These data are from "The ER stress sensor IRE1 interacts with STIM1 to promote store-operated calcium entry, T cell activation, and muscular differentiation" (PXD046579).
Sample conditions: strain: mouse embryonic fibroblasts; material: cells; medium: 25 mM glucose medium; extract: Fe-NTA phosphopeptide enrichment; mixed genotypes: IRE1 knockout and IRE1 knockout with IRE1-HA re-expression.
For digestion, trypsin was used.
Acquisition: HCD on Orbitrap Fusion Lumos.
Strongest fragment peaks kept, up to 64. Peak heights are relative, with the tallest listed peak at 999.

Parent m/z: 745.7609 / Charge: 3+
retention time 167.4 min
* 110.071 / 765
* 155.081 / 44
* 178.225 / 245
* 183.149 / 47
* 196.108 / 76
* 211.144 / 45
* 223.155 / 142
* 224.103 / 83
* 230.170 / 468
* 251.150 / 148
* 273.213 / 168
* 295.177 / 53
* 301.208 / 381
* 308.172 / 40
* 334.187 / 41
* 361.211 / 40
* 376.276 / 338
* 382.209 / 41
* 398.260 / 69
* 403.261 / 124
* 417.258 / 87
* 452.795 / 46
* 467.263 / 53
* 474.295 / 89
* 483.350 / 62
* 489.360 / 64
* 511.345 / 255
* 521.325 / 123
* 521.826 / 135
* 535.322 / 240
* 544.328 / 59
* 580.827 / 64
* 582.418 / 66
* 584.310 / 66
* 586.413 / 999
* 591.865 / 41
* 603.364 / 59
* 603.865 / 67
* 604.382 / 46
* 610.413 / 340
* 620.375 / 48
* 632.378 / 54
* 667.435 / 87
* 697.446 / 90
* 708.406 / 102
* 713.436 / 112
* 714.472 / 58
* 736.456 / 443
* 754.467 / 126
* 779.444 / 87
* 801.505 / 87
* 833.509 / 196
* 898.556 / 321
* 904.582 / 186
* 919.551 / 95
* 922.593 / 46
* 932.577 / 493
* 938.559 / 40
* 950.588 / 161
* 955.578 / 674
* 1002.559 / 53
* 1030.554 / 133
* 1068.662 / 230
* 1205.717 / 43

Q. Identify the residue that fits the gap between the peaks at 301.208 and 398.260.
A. The distance between the peaks is 97.052, which fits the residue mass of proline (P), 97.053.

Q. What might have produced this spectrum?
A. [+229.1629]-APLVGS[+79.9663]PVHLGPSQPLK[+229.1629]
Match probability: 0.99

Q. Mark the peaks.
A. 110.071 imm(H) | 155.081 int GP | 183.149 int PL-CO | 211.144 int PL | 223.155 int HL-CO | 230.170 whole tag | 251.150 int HL | 273.213 a1 | 301.208 b1 | 308.172 int HLG | 334.187 int PVH | 376.276 y1 | 398.260 b2 | 483.350 a3 | 489.360 y2 | 511.345 b3 | 535.322 b9-H3PO4^2 | 582.418 a4 | 584.310 b9^2 | 586.413 y3 | 591.865 b10-H3PO4^2 | 603.364 y9^2 | 603.865 y9^2 isotope | 610.413 b4 | 620.375 b11-H3PO4^2 | 667.435 b5 | 697.446 y4-NH3 | 714.472 y4 | 736.456 b6-H3PO4 | 801.505 y5 | 833.509 b7-H3PO4 | 898.556 y6 | 932.577 b8-H3PO4 | 938.559 y7-NH3 | 955.578 y7 | 1002.559 a8 | 1030.554 b8 | 1068.662 y8 | 1205.717 y9

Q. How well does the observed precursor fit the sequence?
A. With a calculated m/z of 745.7604, the error comes to +0.7 ppm.

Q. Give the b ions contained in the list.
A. b1, b2, b3, b4, b5, b8 and b9.

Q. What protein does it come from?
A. Nestin (Nes, Q6P5H2), residues 1832 to 1848.